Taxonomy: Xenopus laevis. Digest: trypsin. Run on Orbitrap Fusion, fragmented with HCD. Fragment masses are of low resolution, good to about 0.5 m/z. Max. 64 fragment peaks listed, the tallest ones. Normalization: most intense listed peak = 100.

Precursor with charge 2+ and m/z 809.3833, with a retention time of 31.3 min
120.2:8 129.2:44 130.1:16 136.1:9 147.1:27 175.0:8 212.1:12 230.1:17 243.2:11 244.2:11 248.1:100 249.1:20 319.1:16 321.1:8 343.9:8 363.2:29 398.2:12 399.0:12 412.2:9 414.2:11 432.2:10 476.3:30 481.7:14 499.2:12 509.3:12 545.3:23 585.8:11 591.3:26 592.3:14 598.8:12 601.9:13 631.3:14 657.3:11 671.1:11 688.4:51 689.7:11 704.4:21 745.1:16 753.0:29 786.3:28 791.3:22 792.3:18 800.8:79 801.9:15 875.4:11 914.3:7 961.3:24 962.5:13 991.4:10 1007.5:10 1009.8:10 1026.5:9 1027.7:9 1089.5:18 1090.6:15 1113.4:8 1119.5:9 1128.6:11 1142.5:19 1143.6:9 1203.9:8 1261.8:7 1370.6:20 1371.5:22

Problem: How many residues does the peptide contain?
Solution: The peptide is 14 residues long.

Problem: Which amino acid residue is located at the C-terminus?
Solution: Lysine, K.

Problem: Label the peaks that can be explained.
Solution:
y1: 147.1
y2: 248.1
y3: 363.2
y4: 476.3
y5: 591.3
y6: 704.4
y9: 1089.5
y9^2+: 545.3
y11: 1261.8
y11^2+: 631.3
y12^2+: 688.4
y13^2+: 753.0
b2: 243.2
b4: 414.2
b6: 657.3
b7: 786.3
b8: 914.3
b10: 1142.5
b12: 1370.6
y1-18: 129.2
y2-18: 230.1
y9 M+1: 1090.6
b10 M+1: 1143.6

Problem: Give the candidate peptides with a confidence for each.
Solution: [+42.0106]-AENGDKEQLDLDTK, probability 0.99

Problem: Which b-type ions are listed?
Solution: b2, b4, b6, b7, b8, b10 and b12.

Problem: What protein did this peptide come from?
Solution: Lupus La protein homolog B (ssb-b, P28049), residues 2 to 15; it is shared, with other genes numbering 2.